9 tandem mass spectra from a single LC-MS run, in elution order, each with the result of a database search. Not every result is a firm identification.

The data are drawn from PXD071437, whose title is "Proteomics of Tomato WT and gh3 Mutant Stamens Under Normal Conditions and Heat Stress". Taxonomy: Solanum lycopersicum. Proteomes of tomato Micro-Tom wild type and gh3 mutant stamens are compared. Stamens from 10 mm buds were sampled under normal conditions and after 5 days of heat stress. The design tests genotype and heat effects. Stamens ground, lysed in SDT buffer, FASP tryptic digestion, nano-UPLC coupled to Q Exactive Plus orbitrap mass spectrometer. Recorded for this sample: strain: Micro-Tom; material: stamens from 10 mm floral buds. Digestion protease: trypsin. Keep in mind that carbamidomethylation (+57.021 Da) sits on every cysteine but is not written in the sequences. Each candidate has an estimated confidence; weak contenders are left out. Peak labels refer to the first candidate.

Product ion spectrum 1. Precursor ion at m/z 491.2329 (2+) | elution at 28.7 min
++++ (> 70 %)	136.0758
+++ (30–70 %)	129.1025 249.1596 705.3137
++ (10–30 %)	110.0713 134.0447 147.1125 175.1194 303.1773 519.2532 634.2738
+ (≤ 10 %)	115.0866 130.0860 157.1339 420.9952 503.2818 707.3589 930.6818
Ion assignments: 175.1194 y1 +R, 303.1773 y3 +AG, 519.2532 y5 +TD, 634.2738 y6 +D, 705.3137 y7 +A, 249.1596 a2, 136.0758 imm(Y)
Top hit: YLADTDAGR
Match probability: 85%
Mass error: -5.2 ppm | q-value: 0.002 | Observed mass: 980.451 Da

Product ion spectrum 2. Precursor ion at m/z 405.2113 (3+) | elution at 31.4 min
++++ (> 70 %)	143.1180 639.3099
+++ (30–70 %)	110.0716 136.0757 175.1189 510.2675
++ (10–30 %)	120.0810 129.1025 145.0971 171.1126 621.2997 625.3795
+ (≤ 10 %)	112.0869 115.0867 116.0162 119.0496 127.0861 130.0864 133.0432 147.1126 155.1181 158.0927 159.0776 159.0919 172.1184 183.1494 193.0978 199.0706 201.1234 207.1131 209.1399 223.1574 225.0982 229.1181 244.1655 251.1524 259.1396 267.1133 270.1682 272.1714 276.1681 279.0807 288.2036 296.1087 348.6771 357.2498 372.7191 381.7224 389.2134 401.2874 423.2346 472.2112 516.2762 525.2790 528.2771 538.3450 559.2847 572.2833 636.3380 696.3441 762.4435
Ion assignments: none
Top hit: no reliable match
Observed mass: 1212.612 Da

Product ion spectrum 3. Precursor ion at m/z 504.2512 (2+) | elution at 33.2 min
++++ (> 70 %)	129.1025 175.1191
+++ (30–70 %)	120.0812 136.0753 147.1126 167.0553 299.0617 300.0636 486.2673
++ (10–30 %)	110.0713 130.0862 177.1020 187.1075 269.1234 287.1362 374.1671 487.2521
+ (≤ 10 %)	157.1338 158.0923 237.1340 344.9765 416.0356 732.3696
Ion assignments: none
Top hit: unassigned
Observed mass: 1006.488 Da

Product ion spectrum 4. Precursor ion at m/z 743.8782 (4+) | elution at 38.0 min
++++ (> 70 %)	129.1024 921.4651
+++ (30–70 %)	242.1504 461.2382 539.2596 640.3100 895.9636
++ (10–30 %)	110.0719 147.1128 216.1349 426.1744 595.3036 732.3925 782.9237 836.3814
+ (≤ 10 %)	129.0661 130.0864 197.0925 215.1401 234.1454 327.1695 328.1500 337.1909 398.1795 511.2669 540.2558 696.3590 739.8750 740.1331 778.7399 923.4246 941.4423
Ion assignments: none
Top hit: unknown
Observed mass: 2971.484 Da

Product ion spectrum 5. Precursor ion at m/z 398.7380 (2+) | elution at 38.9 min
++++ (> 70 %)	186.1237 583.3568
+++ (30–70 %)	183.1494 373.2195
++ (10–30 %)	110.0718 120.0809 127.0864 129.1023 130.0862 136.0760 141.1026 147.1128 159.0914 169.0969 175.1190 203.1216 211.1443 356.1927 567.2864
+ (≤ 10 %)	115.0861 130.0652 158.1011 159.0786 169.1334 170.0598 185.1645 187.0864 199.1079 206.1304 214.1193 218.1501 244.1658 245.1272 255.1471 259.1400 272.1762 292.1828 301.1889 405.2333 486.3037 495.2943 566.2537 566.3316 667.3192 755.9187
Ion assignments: 175.1190 y1 +R, 373.2195 y3 +PT, 486.3037 y4 +L, 583.3568 y5 +P, 292.1828 y5^2, 214.1193 b2 +NV, 259.1400 y2-17, 356.1927 y3-17, 566.3316 y5-17, 186.1237 a2, 183.1494 internal PL-28, 199.1079 internal PT, 211.1443 internal PL
Top hit: NVPLPTR
Match probability: 75%
Observed mass: 795.461 Da

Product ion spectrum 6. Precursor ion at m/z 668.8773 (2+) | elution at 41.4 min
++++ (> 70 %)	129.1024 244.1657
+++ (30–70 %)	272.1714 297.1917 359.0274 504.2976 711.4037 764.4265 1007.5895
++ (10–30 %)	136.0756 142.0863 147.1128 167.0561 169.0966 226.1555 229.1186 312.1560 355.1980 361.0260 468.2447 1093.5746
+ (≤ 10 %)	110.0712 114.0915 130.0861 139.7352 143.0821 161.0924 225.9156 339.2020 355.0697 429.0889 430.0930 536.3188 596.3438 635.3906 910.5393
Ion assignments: none
Top hit: unidentified
Observed mass: 1335.740 Da

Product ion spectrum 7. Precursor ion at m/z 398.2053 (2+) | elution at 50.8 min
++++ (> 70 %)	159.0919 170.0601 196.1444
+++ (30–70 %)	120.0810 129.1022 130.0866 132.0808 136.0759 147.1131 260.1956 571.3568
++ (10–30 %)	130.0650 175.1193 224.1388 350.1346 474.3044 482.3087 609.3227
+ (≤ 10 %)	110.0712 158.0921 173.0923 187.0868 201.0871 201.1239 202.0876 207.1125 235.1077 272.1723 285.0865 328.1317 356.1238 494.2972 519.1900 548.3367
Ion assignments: none
Top hit: none found
Observed mass: 794.396 Da

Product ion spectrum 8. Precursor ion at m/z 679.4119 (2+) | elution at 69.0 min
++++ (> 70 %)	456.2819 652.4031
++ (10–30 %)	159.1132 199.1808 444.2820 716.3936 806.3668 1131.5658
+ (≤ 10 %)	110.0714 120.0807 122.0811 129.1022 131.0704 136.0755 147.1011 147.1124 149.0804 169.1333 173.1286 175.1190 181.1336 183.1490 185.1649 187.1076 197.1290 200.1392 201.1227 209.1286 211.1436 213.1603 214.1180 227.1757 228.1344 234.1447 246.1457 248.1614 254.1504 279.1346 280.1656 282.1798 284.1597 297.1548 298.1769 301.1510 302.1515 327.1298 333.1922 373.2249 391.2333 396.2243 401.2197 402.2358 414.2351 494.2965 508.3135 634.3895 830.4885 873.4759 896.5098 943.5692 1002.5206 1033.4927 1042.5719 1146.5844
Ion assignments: none
Top hit: none found
Observed mass: 1356.809 Da

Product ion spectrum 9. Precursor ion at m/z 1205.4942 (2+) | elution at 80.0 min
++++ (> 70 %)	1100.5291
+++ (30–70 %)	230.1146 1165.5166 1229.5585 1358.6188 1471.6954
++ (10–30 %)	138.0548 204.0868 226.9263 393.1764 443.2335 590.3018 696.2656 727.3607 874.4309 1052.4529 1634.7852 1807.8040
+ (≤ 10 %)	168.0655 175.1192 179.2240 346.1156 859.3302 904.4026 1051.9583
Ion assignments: none
Top hit: no confident match
Observed mass: 2408.974 Da